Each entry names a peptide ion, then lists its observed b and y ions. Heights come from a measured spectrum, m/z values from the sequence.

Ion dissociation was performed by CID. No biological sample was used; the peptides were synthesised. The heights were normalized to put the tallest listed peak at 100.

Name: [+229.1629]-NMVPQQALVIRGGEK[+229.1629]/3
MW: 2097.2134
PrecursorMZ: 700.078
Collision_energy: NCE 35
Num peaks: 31
344.2131 10 b1
376.2757 12 y1
444.7769 1 y6^2
475.2536 25 b2
494.3111 3 y7^2
505.3183 1 y2
550.8531 2 y8^2
562.3398 5 y3
574.3220 43 b3
586.3716 2 y9^2
619.3613 22 y4
650.4009 5 y10^2
671.3748 6 b4
714.4302 3 y11^2
740.4370 12 b11^2
762.9566 100 y12^2
768.9478 3 b12^2
775.4623 5 y5
799.4333 4 b5
812.4908 22 y13^2
861.9797 13 b14^2
878.0110 18 y14^2
888.5464 2 y6
927.4919 3 b6
987.6149 2 y7
998.5291 4 b7
1100.6989 1 y8
1111.6132 3 b8
1171.7361 2 y9
1210.6815 2 b9
1524.9059 4 y12

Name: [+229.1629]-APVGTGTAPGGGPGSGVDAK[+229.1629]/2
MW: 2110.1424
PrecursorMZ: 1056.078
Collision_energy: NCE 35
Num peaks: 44
301.2073 4 b1
376.2757 5 y1
398.2601 2 b2
447.3128 50 y2
497.3285 7 b3
554.3500 3 b4
562.3398 9 y3
565.8038 7 y11^2
614.3302 9 y12^2
649.8488 1 y13^2
655.3976 7 b5
661.4082 4 y4
712.4191 6 b6
718.4297 7 y5
779.4072 1 y16^2
805.4617 5 y6
807.9179 2 y17^2
813.4668 22 b7
857.4521 2 y18^2
862.4832 2 y7
884.5039 61 b8
905.9785 41 y19^2
959.5359 17 y8
981.5566 3 b9
1016.5574 9 y9
1038.5781 9 b10
1073.5789 8 y10
1095.5996 4 b11
1130.6003 8 y11
1152.6211 9 b12
1227.6531 100 y12
1298.6902 15 y13
1306.6953 3 b14
1393.7273 4 b15
1399.7379 5 y14
1450.7488 2 b16
1456.7593 12 y15
1549.8171 5 b17
1557.8070 3 y16
1614.8285 11 y17
1664.8441 42 b18
1713.8969 1 y18
1735.8812 6 b19
1810.9497 18 y19

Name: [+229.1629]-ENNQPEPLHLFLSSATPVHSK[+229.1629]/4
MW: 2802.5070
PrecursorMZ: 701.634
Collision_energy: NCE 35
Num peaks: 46
300.6870 43 y3^2
350.2212 2 y4^2
359.2128 7 b1
376.2757 37 y1
398.7476 39 y5^2
449.2714 9 y6^2
463.3078 76 y2
473.2557 13 b2
484.7899 4 y7^2
505.9626 2 y12^3
528.3060 13 y8^2
551.6489 26 y13^3
571.8220 30 y9^2
587.2986 15 b3
589.3436 22 y14^3
600.3667 61 y3
621.6945 59 y15^3
628.3640 30 y10^2
644.8278 100 b9^2
664.7087 4 y16^3
715.3572 59 b4
758.4402 50 y12^2
774.9041 54 b11^2
777.7601 4 y19^3
781.0761 24 b19^3
796.4879 56 y5
810.0868 9 b20^3
812.4100 30 b5
815.7744 4 y20^3
826.9697 26 y13^2
831.4460 39 b12^2
874.9621 17 b13^2
883.5117 17 y14^2
897.5355 11 y6
918.4781 7 b14^2
932.0381 63 y15^2
941.4526 70 b6
953.9966 15 b15^2
968.5726 7 y7
996.5594 20 y16^2
1004.5205 50 b16^2
1045.0858 15 y17^2
1055.6046 4 y8
1102.5811 39 b18^2
1142.6367 4 y9
1151.5895 28 b8

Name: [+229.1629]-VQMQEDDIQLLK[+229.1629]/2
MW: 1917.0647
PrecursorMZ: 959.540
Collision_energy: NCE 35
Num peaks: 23
329.2386 15 b1
376.2757 48 y1
457.2972 32 b2
489.3598 32 y2
588.3377 18 b3
601.8452 2 y8^2
602.4438 29 y3
716.3962 27 b4
730.5024 28 y4
731.3947 6 y10^2
843.5865 84 y5
845.4388 31 b5
960.4658 1 b6
1073.6404 26 y7
1075.4928 100 b7
1188.5768 26 b8
1202.6830 19 y8
1316.6354 33 b9
1330.7416 14 y9
1429.7195 31 b10
1461.7821 21 y10
1542.8035 40 b11
1589.8406 21 y11

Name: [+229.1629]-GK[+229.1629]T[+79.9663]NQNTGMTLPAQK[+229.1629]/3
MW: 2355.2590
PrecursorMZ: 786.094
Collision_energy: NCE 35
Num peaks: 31
336.7157 4 y4^2
376.2757 10 y1
393.2578 1 y5^2
413.2354 3 b3^2
470.2569 2 b4^2
504.3343 9 y2
534.2862 3 b5^2
575.3714 6 y3
588.3364 2 y9^2
591.3076 6 b6^2
641.8315 2 b7^2
644.4496 4 b2
645.3579 27 y10^2
670.3422 5 b8^2
672.4242 100 y4
709.3871 3 y11^2
735.8624 14 b9^2
766.4086 4 y12^2
825.4636 5 b3
842.9283 10 b11^2
886.5559 11 y6
891.4547 1 b12^2
926.9733 2 b13^2
991.0026 4 b14^2
1017.5964 3 y7
1067.5651 1 b5
1074.6179 7 y8
1175.6655 4 y9
1289.7085 2 y10
1417.7671 2 y11
1531.8099 3 y12

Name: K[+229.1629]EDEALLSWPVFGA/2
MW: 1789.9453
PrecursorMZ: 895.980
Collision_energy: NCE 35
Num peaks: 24
294.1448 8 y3
487.3078 1 b2
490.2660 79 y5
514.7949 2 b7^2
558.3109 4 b8^2
602.3347 3 b3
651.3506 9 b9^2
676.3453 31 y6
699.8770 8 b10^2
731.3773 12 b4
749.4112 23 b11^2
763.3774 18 y7
802.4144 10 b5
822.9454 28 b12^2
851.4561 21 b13^2
876.4614 9 y8
915.4985 13 b6
989.5455 2 y9
1028.5825 44 b7
1115.6146 30 b8
1189.6252 1 y11
1301.6938 100 b9
1304.6521 2 y12
1497.8151 3 b11